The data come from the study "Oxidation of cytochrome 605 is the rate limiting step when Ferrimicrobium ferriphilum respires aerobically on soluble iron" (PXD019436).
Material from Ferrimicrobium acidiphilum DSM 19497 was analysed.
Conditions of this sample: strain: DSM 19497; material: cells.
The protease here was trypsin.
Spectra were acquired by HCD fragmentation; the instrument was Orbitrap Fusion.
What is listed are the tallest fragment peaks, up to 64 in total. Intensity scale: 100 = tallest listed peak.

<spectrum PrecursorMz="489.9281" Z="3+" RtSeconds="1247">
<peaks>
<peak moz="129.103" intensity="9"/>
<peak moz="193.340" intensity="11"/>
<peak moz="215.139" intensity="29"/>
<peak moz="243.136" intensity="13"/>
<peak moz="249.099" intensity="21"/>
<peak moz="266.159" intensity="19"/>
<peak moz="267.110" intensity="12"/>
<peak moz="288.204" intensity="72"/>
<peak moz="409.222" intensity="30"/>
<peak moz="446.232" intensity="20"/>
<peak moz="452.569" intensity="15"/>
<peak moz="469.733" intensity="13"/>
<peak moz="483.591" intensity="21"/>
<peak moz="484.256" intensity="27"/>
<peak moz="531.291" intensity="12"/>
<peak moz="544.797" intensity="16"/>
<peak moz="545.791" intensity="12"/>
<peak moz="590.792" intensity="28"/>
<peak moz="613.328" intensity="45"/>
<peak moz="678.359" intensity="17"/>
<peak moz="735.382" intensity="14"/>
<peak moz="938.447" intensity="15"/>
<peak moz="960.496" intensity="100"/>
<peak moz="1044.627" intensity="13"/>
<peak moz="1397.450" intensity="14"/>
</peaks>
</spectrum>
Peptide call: LEHKPQGFQDLR [99%]
Monoisotopic mass: 1466.7630 Da; Mass error: -0.4 ppm; Backbone bonds with an ion: 7 of 11; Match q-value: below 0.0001; Protein's organism: Ferrimicrobium acidiphilum; Order taken from the database: L1-E2, P5-Q6, Q9-D10, L11-R12
Peak assignments: 215.139 = a2 | 243.136 = b2 | 249.099 = int. EH-H2O | 267.110 = int. EH | 288.204 = y2 | 409.222 = y10^3+ | 484.256 = p-NH3^3+ | 531.291 = y4 | 544.797 = y9^2+ | 590.792 = b10^2+ | 613.328 = y10^2+ | 678.359 = y5 | 735.382 = y6 | 960.496 = y8